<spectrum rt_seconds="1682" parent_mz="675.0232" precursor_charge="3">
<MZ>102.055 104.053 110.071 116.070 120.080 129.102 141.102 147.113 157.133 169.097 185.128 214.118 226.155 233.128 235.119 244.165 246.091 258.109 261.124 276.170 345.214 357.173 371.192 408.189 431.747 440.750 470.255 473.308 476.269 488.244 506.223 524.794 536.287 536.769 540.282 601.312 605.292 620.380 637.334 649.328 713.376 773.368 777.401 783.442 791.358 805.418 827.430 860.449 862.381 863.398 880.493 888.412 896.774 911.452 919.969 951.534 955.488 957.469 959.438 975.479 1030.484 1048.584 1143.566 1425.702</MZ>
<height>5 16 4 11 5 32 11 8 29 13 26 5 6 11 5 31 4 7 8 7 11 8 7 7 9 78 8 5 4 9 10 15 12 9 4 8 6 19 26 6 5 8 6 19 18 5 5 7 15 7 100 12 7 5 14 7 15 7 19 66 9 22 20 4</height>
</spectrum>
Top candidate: IAGEVKDFDPAPYFKTPK
Match probability: 99%
Runners-up: none close
Modifications: none
Bond coverage: 16 of 17
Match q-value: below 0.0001
Source protein: 3-oxoacyl-[acyl-carrier-protein] synthase 2 (Amuc_1327, B2UKM8)
Protein's organism: Akkermansia muciniphila
Measured neutral mass: 2022.048 Da
Ion assignments:
- 147.113: y1
- 244.165: y2
- 345.214: y3
- 473.308: y4
- 620.380: y5
- 783.442: y6
- 880.493: y7
- 440.750: y7++
- 951.534: y8
- 476.269: y8++
- 1048.584: y9
- 524.794: y9++
- 1425.702: y12
- 777.401: y13++
- 919.969: y16++
- 955.488: y17++
- 185.128: b2
- 371.192: b4
- 470.255: b5
- 713.376: b7
- 860.449: b8
- 975.479: b9
- 488.244: b9++
- 536.769: b10++
- 1143.566: b11
- 129.102: y1-H2O
- 226.155: y2-H2O
- 431.747: y7-H2O++
- 911.452: y16-NH3++
- 957.469: b9-H2O
- 157.133: a2
- 141.102: internal PA-CO
- 169.097: internal PA
- 233.128: internal PY-CO
- 258.109: internal AGE
- 261.124: internal PY
- 276.170: internal FK
- 408.189: internal PYF
- 506.223: internal KDFD
- 536.287: internal PYFK
- 540.282: internal YFKT
- 637.334: internal PYFKT
- 102.055: imm. E
- 120.080: imm. F

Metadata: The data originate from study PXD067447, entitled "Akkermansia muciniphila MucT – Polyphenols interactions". The biological source of the sample is Akkermansia muciniphila ATCC BAA-835. Cleaved with trypsin. Instrument: Orbitrap Exploris 480, HCD.